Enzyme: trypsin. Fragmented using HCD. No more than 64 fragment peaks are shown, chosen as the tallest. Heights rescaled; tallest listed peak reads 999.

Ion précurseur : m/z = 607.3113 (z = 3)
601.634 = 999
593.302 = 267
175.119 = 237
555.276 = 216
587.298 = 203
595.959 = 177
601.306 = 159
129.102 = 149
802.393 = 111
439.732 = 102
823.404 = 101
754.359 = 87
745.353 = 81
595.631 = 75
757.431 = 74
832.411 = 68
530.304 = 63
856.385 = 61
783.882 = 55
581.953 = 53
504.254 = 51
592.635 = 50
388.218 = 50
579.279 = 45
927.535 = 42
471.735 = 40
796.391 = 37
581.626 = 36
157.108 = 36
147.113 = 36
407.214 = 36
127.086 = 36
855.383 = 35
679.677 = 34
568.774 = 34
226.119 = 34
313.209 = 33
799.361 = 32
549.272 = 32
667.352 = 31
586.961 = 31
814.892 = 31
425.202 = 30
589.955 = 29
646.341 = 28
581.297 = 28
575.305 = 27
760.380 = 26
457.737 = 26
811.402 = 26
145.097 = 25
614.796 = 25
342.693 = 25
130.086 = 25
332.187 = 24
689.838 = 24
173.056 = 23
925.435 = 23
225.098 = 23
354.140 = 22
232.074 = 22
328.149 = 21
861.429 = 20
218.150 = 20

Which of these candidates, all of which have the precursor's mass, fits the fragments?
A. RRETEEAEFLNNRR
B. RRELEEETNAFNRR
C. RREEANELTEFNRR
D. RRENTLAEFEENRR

The answer is B. Tally of matched b and y ions: 8 for A, 17 for B, 9 for C and 8 for D.

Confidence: 99%
Peaks accounted for: 175.119 (y1), 332.187 (y5++), 439.732 (y7++), 504.254 (y8++), 568.774 (y9++), 689.838 (y11++), 754.359 (y12++), 832.411 (y13++), 555.276 (y13+++), 313.209 (b2), 157.108 (b2++), 342.693 (b5++), 407.214 (b6++), 471.735 (b7++), 579.279 (b9++), 614.796 (b10++), 745.353 (b12++), 823.404 (b13++), 575.305 (y4-NH3), 646.341 (y5-NH3), 760.380 (y6-NH3), 861.429 (y7-NH3), 667.352 (b5-NH3), 796.391 (b6-NH3), 925.435 (b7-NH3), 814.892 (b13-NH3++), 601.306 (prec-H2O+++), 601.634 (prec-NH3+++)